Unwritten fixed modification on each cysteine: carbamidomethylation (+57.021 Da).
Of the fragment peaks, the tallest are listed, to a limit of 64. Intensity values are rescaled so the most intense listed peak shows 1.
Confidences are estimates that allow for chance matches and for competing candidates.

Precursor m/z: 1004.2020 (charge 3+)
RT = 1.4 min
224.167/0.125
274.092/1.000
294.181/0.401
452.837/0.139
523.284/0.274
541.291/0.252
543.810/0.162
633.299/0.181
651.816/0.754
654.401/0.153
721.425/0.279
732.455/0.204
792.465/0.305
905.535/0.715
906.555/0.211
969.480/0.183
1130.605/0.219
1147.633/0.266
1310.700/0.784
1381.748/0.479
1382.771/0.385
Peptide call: TLPSVTGVLNQYNEIAYNQLATNIVFK - 90%
Elemental formula: C137H216N34O42
Monoisotopic mass: 3009.5811 Da
Matched intensity: 46%
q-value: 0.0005
Residues whose order the peaks leave open: T1-I15, N18-Q19, T22-V25, F26-K27
Peak labels: y_2 at 294.181, y_6 at 721.425, y_7 at 792.465, y_8 at 905.535, y_10 at 1147.633, y_11 at 1310.700, y_12 at 1381.748, y_10-NH3 at 1130.605

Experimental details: Proteins were cut into peptides with trypsin.